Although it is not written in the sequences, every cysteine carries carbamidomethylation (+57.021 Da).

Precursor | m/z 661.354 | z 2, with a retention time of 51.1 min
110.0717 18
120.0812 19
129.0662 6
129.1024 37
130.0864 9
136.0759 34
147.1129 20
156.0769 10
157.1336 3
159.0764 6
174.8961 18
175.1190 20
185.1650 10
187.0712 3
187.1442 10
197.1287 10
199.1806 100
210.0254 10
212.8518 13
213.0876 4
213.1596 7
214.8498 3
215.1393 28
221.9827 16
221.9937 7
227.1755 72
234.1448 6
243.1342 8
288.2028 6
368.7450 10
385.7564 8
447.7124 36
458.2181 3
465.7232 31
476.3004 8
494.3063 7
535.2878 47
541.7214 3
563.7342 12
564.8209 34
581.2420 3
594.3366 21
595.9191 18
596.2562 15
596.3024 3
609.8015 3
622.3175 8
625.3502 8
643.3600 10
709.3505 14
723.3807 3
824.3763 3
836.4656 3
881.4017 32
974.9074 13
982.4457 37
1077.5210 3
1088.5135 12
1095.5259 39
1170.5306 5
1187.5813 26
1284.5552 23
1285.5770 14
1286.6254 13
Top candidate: IILTGDSSPGFSK
Confidence in the match: 99%
Modifications: none
Formula: C59H96N14O20
Calculated monoisotopic mass: 1320.6925 Da
Bonds covered: 9 of 12
Protein: CREB-regulated transcription coactivator 2 (CRTC2, Q53ET0)
Location: 617-629
Organism: Homo sapiens
Neutral mass: 1320.693 Da
Interpreted peaks: 120.0812: imm(F); 129.1024: y1-H2O; 130.0864: y1-NH3; 147.1129: y1; 199.1806: a2; 227.1755: b2; 234.1448: y2; 535.2878: y5; 596.3024: y12-NH3(2+); 622.3175: y6; 709.3505: y7; 824.3763: y8; 881.4017: y9; 982.4457: y10; 1077.5210: y11-H2O; 1095.5259: y11

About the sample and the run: The biological material was derived from Homo sapiens. Conditions of this sample: material: bladder tissue; method: LC-MS/MS, Q Exactive HF. Fragmentation | HCD.